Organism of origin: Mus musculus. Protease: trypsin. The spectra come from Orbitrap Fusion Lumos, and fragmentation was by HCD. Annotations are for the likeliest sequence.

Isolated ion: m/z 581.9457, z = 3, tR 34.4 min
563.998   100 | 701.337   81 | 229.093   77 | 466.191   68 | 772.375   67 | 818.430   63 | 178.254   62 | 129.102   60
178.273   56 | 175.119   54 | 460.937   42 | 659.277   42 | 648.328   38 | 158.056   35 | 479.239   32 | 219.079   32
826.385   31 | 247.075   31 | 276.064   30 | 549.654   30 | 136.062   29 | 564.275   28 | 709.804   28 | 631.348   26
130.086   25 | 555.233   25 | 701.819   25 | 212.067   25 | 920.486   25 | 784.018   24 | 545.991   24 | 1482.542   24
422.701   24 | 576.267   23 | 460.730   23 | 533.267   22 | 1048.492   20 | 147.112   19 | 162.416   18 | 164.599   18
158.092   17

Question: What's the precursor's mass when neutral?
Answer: 1742.815 Da = 3 × (m/z − 1.00728).

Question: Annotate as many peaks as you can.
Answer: y1 = 147.112; y7 = 701.337; y8 = 772.375; b1 = 158.056; b2 = 229.093; b4 = 479.239; b7^2 = 422.701; y1-H2O = 129.102; y1-NH3 = 130.086; b2-NH3 = 212.067; b7-H2O = 826.385; precursor-NH3^3 = 576.267

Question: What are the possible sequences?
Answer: [Carbamyl]-NAIHTYTQAGSHMAAK (confidence 85%); something unlisted (confidence 15%)

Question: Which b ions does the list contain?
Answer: b1, b2, b4 and b7.

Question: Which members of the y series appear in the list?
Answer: y1, y7 and y8.

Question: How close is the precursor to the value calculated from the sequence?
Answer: Theoretical m/z = 581.9459, thus error = -0.3 ppm.